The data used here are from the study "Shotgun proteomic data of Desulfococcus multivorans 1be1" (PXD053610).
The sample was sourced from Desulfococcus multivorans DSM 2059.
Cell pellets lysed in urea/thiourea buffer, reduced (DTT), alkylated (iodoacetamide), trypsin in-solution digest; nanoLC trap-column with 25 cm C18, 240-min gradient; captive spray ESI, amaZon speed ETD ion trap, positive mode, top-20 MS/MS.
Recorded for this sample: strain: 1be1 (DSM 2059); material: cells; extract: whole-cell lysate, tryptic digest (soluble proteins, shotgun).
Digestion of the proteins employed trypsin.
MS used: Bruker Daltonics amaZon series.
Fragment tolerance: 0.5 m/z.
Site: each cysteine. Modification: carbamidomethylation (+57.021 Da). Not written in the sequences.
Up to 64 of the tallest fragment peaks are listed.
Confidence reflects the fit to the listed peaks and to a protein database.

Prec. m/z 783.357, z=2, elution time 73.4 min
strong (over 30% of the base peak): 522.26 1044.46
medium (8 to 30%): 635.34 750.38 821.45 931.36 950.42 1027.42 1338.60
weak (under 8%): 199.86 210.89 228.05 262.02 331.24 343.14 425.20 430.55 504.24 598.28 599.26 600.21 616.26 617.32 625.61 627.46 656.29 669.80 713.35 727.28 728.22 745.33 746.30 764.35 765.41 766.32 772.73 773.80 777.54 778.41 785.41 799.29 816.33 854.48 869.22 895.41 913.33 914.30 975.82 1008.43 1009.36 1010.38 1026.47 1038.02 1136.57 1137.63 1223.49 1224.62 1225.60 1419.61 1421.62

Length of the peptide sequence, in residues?
The peptide has 14 residues.

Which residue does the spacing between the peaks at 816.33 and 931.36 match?
Spacing 115.03 -> aspartate (D), residue mass 115.03.

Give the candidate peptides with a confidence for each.
- NLDSGEEADLPYDK | 0.99

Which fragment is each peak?
228.05 = b2, 262.02 = y2, 425.20 = y3, 522.26 = y4, 598.28 = b6-H2O, 599.26 = b6-NH3, 616.26 = b6, 635.34 = y5, 669.80 = y12^2, 728.22 = b7-NH3, 745.33 = b7, 750.38 = y6, 799.29 = b8-NH3, 816.33 = b8, 821.45 = y7, 914.30 = b9-NH3, 931.36 = b9, 950.42 = y8, 1026.47 = b10-H2O, 1027.42 = b10-NH3, 1044.46 = b10, 1136.57 = y10, 1137.63 = y10+i, 1223.49 = y11, 1338.60 = y12, 1419.61 = b13